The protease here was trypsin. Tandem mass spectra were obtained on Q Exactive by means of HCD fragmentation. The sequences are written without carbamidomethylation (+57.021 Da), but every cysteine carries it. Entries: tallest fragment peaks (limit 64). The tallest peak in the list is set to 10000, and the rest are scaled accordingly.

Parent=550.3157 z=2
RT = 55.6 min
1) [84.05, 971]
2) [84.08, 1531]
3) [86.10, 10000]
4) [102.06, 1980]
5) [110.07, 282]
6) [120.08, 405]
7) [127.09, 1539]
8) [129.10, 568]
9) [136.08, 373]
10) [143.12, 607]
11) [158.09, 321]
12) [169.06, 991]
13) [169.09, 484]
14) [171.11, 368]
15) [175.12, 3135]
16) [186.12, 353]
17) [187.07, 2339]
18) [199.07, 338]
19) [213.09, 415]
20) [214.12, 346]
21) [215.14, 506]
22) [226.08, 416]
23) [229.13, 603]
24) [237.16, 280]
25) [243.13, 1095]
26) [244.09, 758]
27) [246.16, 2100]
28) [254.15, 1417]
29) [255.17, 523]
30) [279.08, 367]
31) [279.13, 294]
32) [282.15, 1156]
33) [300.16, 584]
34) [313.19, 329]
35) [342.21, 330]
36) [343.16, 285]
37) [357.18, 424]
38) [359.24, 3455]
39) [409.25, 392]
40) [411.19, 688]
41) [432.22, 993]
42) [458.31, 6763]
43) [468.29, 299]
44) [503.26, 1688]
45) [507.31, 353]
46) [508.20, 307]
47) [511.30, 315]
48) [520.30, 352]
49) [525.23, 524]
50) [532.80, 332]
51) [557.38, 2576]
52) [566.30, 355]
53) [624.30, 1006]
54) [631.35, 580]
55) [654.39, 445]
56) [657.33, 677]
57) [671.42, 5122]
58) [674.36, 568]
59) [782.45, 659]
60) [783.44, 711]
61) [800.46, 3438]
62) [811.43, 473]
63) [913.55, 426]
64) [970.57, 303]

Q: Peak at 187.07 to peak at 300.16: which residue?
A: The residue mass of leucine or isoleucine (L/I) is 113.08, which matches the gap of 113.09.

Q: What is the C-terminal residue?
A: R = arginine.

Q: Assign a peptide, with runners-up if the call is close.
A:
  EGLENVVIAR, probability 90%

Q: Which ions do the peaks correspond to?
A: 175.12 (y1) | 246.16 (y2) | 359.24 (y3) | 458.31 (y4) | 557.38 (y5) | 671.42 (y6) | 800.46 (y7) | 913.55 (y8) | 970.57 (y9) | 187.07 (b2) | 300.16 (b3) | 158.09 (y1-NH3) | 229.13 (y2-NH3) | 342.21 (y3-NH3) | 654.39 (y6-NH3) | 782.45 (y7-H2O) | 783.44 (y7-NH3) | 169.06 (b2-H2O) | 282.15 (b3-H2O) | 411.19 (b4-H2O) | 525.23 (b5-H2O) | 624.30 (b6-H2O) | 102.06 (a1) | 143.12 (int GL-CO) | 171.11 (int GL) | 186.12 (int NV-CO) | 214.12 (int NV) | 215.14 (int LE-CO) | 226.08 (int EN-H2O) | 243.13 (int LE) | 244.09 (int EN) | 313.19 (int NVV) | 343.16 (int ENV) | 357.18 (int LEN) | 84.05 (immonium E-H2O) | 86.10 (immonium L/I)